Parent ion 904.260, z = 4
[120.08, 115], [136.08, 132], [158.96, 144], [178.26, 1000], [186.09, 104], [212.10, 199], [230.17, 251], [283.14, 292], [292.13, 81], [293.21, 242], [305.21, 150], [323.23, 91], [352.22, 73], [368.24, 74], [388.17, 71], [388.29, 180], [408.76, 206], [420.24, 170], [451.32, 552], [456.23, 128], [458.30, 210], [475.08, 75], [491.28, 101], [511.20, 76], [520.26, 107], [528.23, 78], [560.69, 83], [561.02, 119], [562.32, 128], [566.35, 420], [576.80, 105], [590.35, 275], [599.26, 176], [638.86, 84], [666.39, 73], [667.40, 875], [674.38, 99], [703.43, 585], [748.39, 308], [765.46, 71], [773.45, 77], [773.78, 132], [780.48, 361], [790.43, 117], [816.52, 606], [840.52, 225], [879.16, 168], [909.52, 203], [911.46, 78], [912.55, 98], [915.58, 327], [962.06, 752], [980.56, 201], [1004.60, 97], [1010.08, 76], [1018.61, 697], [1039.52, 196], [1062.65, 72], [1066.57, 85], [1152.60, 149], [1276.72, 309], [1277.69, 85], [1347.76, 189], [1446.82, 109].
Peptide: [TMTpro]-DAVLLVFANK[TMTpro]QDLPNAMNAAEITDK[TMTpro] (0.99)
Elemental formula: C142[13C]21H268N34[15N]6O48S
Calculated monoisotopic mass: 3613.0007 Da
Share of listed intensity explained: 57%
Cleavages seen: 16 of 24
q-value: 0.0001
Stretches of unproven order: A8-K10, Q11-D12, P14-A19
Fragment annotation:
imm F: 120.08
internal AN: 186.09
internal PN: 212.10
internal PNA: 283.14
whole tag: 305.21
internal AMNA: 388.17
b1: 420.24
y1: 451.32
b2: 491.28
internal PNAMN: 528.23
y2: 566.35
b3: 590.35
internal PNAMNA: 599.26
y3: 667.40
b4: 703.43
internal FANK[TMTpro]: 765.46
y4: 780.48
internal NK[TMTpro]QD: 790.43
b5: 816.52
b10++: 840.52
y5: 909.52
b6: 915.58
b12++: 962.06
y6: 980.56
b13++: 1018.61
b7: 1062.65

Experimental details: The biological source of the sample is Mus musculus. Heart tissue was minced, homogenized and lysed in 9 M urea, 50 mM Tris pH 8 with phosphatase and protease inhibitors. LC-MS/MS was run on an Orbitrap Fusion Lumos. Experimental condition: material: heart. The digestion used trypsin. Instrument: Orbitrap Fusion Lumos, HCD.